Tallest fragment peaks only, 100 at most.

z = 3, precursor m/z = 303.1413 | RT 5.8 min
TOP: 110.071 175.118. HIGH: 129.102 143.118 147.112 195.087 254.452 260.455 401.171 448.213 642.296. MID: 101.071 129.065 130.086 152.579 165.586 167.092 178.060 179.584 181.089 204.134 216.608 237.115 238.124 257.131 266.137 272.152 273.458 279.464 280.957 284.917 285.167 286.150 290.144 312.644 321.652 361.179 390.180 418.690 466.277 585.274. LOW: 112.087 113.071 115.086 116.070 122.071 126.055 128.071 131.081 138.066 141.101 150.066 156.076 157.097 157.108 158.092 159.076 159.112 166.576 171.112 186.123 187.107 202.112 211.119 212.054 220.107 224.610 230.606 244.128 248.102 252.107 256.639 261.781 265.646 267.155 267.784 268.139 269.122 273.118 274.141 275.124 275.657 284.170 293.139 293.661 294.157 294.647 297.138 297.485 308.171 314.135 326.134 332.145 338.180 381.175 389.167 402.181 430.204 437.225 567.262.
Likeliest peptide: AGHGHSADR
Posterior probability: 0.99
Modified residues: none | Chemical formula: C35H54N16O13 | Error: -3.9 ppm | Matched intensity: 39% | Bonds covered: 8 of 8 | Protein: Filaggrin (FLG, P20930) | Species: Homo sapiens | Precursor neutral mass: 906.402 Da
Peak labels:
101.071 a2
110.071 imm. H
112.087 imm. R-NH3
129.065 b2
157.108 y1-H2O
158.092 y1-NH3
175.118 y1
224.610 y4^2
230.606 b5^2
252.107 int. GHG
260.455 y7^3
273.118 y2-NH3
279.464 y8^3
290.144 y2
293.139 y5^2
297.138 p-H2O^3
312.644 y6-H2O^2
321.652 y6^2
332.145 int. HGH
361.179 y3
381.175 y7-H2O^2
389.167 int. GHGH
390.180 y7^2
418.690 y8^2
430.204 y4-H2O
448.213 y4
567.262 y5-H2O
585.274 y5
642.296 y6

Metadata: Taxon: Homo sapiens. Sample details: material: primary fallopian tube epithelial cells. Peptides were produced with trypsin as the protease. Fragment ions were generated by HCD.